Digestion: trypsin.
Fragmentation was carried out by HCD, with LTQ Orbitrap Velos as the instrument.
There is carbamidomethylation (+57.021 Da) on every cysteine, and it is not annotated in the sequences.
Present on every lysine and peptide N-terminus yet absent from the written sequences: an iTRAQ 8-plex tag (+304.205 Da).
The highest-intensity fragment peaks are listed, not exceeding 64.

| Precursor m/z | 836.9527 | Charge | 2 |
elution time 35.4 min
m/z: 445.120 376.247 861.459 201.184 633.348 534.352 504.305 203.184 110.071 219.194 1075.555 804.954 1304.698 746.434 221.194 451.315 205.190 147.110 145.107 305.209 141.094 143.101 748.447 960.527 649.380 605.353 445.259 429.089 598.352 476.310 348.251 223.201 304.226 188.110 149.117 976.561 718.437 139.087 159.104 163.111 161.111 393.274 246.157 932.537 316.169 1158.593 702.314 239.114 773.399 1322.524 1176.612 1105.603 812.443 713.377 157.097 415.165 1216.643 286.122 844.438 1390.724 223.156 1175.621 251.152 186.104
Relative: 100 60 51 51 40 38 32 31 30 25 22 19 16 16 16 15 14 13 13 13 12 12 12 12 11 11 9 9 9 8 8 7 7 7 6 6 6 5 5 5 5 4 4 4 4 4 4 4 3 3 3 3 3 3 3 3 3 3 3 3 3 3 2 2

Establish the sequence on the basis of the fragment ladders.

Taking the precursor at m/z 836.9527 with its charge of 2+, we get a neutral mass of 1671.891 Da.

y ladder, read from the C-terminal end, beginning with water plus a proton (19.018):
y1 451.315: +432.297 = K(+304.21)
y2 598.352: +147.037 = M(+15.99)
y3 713.377: +115.025 = D
y4 812.443: +99.066 = V
Beyond the last y ion, up to the whole peptide (MH+): 860.46 = an open gap

Series: b; read from: N-terminus; start: a proton (1.007):
b1 376.247: +375.240 = A with the terminal +304.21
b2 504.305: +128.058 = Q
b3 633.348: +129.043 = E
b4 746.434: +113.086 = L/I
b5 861.459: +115.025 = D
b6 960.527: +99.068 = V
b7 1075.555: +115.028 = D
The gap from the last b ion to the whole peptide (MH+, less water) is 579.33, which corresponds to a gap, perhaps K(+304.21) + M(+15.99)

The matching sequence is AQELDVDM[Oxidation]K, which has a calculated mass of 1671.896 Da. Telling L from I takes more than these masses.

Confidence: 0.99
Identified fragments:
305.209 → tag ion
348.251 → a1
376.247 → b1
451.315 → y1
476.310 → a2
504.305 → b2
534.352 → y2-CH4SO
598.352 → y2
605.353 → a3
633.348 → b3
649.380 → y3-CH4SO
713.377 → y3
718.437 → a4
746.434 → b4
748.447 → y4-CH4SO
804.954 → prec-CH4SO^2
812.443 → y4
844.438 → b5-NH3
861.459 → b5
932.537 → a6
960.527 → b6
976.561 → y6-CH4SO
1075.555 → b7
1105.603 → y7-CH4SO
1158.593 → b8-CH4SO